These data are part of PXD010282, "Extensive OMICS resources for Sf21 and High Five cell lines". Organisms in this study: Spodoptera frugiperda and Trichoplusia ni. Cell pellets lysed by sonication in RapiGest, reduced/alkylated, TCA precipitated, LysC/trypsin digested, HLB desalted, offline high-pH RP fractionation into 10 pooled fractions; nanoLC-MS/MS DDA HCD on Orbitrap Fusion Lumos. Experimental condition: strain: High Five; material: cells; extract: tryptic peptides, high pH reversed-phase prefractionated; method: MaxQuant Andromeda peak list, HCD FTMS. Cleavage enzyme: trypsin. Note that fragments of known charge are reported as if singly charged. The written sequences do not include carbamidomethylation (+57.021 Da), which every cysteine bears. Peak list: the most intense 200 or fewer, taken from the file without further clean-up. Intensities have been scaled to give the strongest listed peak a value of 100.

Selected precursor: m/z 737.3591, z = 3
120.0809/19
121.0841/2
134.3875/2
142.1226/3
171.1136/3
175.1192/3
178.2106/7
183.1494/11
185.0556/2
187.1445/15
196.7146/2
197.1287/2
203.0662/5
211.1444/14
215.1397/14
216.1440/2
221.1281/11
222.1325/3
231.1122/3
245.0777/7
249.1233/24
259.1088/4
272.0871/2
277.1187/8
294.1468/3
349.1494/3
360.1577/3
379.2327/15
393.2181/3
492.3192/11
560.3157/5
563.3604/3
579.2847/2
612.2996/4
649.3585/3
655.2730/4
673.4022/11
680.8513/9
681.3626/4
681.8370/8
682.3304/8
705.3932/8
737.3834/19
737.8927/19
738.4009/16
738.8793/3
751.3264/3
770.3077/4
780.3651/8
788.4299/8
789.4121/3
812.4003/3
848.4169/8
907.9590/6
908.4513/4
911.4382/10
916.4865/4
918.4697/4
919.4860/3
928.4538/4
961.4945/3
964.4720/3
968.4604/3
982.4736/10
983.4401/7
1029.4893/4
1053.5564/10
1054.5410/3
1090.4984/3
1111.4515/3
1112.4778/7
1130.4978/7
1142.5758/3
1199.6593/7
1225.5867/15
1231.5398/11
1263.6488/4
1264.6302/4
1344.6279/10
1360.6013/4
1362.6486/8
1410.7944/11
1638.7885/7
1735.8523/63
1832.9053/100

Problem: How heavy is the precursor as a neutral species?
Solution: Using (m/z − 1.00728) × 3, the mass is 2209.055 Da.

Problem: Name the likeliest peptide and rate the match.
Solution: EFTPPYLHGDHQDIGNTIR
How sure: 99%

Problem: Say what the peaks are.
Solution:
175.1192 y1+
560.3157 y5+
673.4022 y6+
788.4299 y7+
916.4865 y8+
1053.5564 y9+
1225.5867 y11+
1362.6486 y12+
681.8370 y12++
1638.7885 y14+
1735.8523 y15+
1832.9053 y16+
277.1187 b2+
848.4169 b7+
1344.6279 y12-H2O+
907.9590 y16-H2O++
259.1088 b2-H2O+
360.1577 b3-H2O+
249.1233 a2+
171.1136 internal IG
187.1445 internal TI-CO
197.1287 internal TI-H2O
215.1397 internal TI
120.0809 imm(F)
121.0841 imm(F) isotope
216.1440 internal TI isotope

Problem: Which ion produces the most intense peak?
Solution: The signal at m/z 1832.9053 corresponds to y16+, namely the last 16 residues (PPYLHGDHQDIGNTIR), charge 1+.

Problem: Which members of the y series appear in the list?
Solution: y1, y5, y6, y7, y8, y9, y11, y12, y14, y15 and y16.